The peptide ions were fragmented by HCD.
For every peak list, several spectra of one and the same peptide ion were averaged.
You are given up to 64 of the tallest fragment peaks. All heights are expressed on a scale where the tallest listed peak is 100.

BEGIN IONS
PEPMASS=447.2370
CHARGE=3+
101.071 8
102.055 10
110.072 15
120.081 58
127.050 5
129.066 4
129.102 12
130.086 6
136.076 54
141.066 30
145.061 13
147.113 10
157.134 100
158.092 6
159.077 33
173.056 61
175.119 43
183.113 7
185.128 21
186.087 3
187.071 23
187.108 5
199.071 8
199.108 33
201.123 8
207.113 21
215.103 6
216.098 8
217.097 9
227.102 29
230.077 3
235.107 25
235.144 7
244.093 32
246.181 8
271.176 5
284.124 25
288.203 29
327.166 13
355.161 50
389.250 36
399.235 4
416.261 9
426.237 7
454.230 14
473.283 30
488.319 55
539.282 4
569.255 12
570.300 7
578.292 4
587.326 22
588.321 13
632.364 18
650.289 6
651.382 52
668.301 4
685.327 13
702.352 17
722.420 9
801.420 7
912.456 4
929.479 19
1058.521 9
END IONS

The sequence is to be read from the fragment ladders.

The precursor has m/z 447.2370 and charge 3+, which gives a neutral mass of 1338.689 Da.

The y-ion series, read from the C-terminus, with a start of 19.018 (water plus a proton):
y1 175.119: +156.101 = R
y2 288.203: +113.084 = L/I
y3 416.261: +128.058 = Q
y4 473.283: +57.022 = G
y5 587.326: +114.043 = N
y6 702.352: +115.026 = D
y7 801.420: +99.068 = V
y ion 929.479: +128.059 = maybe Q, or A + G; order not shown
y ion 1058.521: +129.042 = E
Step from the last y ion to MH+: 281.18 = a stretch of undetermined residues

b series, read from the N-terminus, beginning at a proton (1.007):
b2 185.128: +184.121 = maybe A + L/I; order not shown
b ion 539.282: +354.154 = a stretch of undetermined residues

Across the two ladders, b 185.128 to the complement of y 1058.521: 97.05 = P

That gives (184.121 Da)PE(128.059 Da)VDNGQLR; these steps do not settle the rest. Leu and Ile weigh the same, so both are written L.

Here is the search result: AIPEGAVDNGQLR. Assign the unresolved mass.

AI accounts for the 184.121 gap (calc. 184.121).
GA accounts for the 128.059 gap (calc. 128.059).
Total: 1338.689 Da calculated, 1338.689 Da from the precursor.

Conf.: almost certain, 99%
Annotation: y1 = 175.119; y2 = 288.203; y3 = 416.261; y4 = 473.283; y5 = 587.326; y6 = 702.352; y7 = 801.420; y9 = 929.479; y10 = 1058.521; y11++ = 578.292; b2 = 185.128; b6 = 539.282; y1-NH3 = 158.092; y2-NH3 = 271.176; y3-NH3 = 399.235; y5-NH3 = 570.300; y6-NH3 = 685.327; y9-NH3 = 912.456; a2 = 157.134; int PEG = 284.124; int PEGA = 355.161; int PEGAV = 454.230; int PEGAVD = 569.255; imm. Q = 101.071; imm. E = 102.055; y5 isotope = 588.321